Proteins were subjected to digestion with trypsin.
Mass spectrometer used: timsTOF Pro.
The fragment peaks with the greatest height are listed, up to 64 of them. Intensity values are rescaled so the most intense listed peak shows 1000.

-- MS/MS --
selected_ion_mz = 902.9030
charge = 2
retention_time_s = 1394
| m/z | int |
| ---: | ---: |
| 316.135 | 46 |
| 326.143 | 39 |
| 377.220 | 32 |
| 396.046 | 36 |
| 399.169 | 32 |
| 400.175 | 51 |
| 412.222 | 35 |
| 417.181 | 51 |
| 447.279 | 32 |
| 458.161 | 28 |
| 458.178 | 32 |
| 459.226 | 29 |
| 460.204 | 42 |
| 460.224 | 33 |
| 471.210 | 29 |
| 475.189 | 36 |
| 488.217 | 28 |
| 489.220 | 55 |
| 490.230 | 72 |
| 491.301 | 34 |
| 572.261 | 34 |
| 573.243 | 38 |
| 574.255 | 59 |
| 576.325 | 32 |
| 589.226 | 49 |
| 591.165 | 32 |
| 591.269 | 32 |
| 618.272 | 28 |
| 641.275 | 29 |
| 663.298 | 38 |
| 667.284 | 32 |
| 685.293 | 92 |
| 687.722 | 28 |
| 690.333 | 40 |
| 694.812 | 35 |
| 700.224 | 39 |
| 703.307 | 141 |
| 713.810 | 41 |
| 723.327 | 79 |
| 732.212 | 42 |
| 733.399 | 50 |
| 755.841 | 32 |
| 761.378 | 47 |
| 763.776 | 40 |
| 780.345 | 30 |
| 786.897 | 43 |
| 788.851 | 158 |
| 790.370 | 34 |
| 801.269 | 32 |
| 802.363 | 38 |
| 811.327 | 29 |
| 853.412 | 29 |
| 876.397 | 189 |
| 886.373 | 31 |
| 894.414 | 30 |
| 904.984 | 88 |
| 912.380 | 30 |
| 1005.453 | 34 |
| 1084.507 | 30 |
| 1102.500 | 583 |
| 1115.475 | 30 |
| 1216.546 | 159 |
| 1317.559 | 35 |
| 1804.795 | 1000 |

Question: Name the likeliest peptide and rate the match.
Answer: EVMGATNPEN(deam)ADEGTIR 0.99

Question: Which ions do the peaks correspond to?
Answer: precursor+ (1804.795); y10+ (1102.500); y8+ (876.397); y11+ (1216.546); y15++ (788.851); b7+ (703.307); b7-H2O+ (685.293); y14++ (723.327); b4+ (417.181); y7+ (761.378); y6+ (690.333); y13++ (694.812); y9+ (1005.453); a5+ (460.224); b4-H2O+ (399.169); y15-NH3++ (780.345); y10-H2O+ (1084.507); b9-NH3+ (912.380); b11+ (1115.475); b5+ (488.217)

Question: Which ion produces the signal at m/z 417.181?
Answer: The peak at m/z 417.181 is b4+: the first 4 residues (EVMG), charge 1+.

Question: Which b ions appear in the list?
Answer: b4, b5, b7 and b11.

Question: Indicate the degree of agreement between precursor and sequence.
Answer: From the calculated m/z, 902.9045, an error of -1.7 ppm follows.